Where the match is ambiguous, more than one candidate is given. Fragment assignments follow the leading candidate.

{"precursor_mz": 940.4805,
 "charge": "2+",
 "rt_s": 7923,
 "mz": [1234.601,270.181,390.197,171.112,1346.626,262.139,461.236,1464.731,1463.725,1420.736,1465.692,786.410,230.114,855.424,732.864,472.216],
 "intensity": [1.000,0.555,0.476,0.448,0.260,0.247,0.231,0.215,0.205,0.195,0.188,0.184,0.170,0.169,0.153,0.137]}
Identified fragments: 262.139 y2 | 390.197 y4 | 461.236 y5 | 1234.601 y14 | 855.424 y18 2+ | 171.112 b2 | 270.181 b3 | 230.114 int TQ
Possible peptides: {"VAVFTQGPAAEAALAAGADK and a sodium ion in place of a proton (+21.982 Da), position not fixed by the fragments": "possible, 40%"}

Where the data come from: Species of origin: Pseudomonas aeruginosa PAO1. The digest was prepared with trypsin. Data were collected on Q Exactive.